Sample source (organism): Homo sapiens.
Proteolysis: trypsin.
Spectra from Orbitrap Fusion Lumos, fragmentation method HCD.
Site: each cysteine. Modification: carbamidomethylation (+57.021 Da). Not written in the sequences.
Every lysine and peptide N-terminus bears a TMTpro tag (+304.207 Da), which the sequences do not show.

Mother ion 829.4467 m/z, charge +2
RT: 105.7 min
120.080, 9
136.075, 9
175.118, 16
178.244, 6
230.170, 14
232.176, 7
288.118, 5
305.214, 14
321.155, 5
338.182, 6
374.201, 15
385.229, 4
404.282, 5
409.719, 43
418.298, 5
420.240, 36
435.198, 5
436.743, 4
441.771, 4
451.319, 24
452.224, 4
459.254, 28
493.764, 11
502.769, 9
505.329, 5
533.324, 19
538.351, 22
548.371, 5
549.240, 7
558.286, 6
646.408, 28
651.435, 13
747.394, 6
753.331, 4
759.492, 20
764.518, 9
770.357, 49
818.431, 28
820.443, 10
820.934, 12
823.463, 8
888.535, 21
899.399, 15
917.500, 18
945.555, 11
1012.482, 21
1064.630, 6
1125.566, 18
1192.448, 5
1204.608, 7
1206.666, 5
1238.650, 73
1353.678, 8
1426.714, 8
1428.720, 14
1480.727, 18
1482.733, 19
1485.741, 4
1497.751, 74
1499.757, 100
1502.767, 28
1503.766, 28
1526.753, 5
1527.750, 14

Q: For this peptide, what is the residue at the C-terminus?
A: It is arginine (R).

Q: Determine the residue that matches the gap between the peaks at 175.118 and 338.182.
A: A residue mass of 163.063, that of tyrosine (Y), matches the observed gap of 163.064.

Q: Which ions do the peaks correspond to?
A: {"175.118": "y1 +R", "338.182": "y2 +Y", "452.224": "y3 +N", "770.357": "y6 +GFN", "899.399": "y7 +E", "1012.482": "y8 +L", "1125.566": "y9 +L", "1238.650": "y10 +L", "420.240": "b1 +D", "533.324": "b2 +L", "646.408": "b3 +L", "759.492": "b4 +L", "888.535": "b5 +E", "945.555": "b6 +G", "1206.666": "b8 +FN", "321.155": "y2-17", "435.198": "y3-17", "549.240": "y4-17", "753.331": "y6-17", "505.329": "a2", "820.443": "parent-18^2", "820.934": "parent-17^2", "120.080": "imm F", "136.075": "imm Y", "305.214": "tag ion"}

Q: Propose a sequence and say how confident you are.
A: DLLLEGFNNYR (very strong, 99%)

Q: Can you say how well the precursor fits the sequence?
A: Theoretical m/z 829.4471; mass error -0.5 ppm.

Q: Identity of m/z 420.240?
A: Assignment for m/z 420.240: b1, i.e. the first residue (D), charge 1+.

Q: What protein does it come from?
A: Myosin-10 (MYH10, P35580), residues 298 to 308.

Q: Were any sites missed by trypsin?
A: No site was missed.